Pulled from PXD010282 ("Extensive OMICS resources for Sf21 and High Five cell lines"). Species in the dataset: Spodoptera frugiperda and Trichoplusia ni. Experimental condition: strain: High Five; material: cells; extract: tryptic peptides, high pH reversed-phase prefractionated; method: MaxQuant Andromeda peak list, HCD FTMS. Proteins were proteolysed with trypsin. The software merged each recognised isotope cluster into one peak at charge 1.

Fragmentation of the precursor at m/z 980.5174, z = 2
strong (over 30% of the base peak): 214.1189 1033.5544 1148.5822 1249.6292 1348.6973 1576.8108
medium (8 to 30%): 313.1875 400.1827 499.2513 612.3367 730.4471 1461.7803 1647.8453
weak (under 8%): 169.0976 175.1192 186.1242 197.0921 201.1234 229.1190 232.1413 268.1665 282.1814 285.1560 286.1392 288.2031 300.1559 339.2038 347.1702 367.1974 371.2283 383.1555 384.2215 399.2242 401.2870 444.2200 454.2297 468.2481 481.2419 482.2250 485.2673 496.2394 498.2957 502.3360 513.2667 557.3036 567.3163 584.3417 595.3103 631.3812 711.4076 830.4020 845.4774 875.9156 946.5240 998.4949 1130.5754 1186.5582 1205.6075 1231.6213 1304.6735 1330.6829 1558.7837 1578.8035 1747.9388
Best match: VNVADIVTDSTDVETLLR, probability 0.99
Mods: none
Chemical formula: C83H142N22O32
Monoisotopic mass: 1959.0161 Da
Precursor error: +2.1 ppm
Intensity explained: 89%
Cleavages seen: 16 of 17
Order not shown by the fragments: V1-N2
Peak assignments:
175.1192 y1
288.2031 y2
401.2870 y3
502.3360 y4
631.3812 y5
730.4471 y6
845.4774 y7
946.5240 y8
1033.5544 y9
1148.5822 y10
1249.6292 y11
1348.6973 y12
1461.7803 y13
1576.8108 y14
1647.8453 y15
214.1189 b2
313.1875 b3
384.2215 b4
499.2513 b5
612.3367 b6
711.4076 b7
1130.5754 y10-18
1231.6213 y11-18
1330.6829 y12-18
197.0921 b2-17
367.1974 b4-17
481.2419 b5-18
482.2250 b5-17
595.3103 b6-17
186.1242 a2
584.3417 a6
201.1234 int VT
229.1190 int DI
285.1560 int NVA
286.1392 int VAD
300.1559 int ADI
399.2242 int VADI
400.1827 int NVAD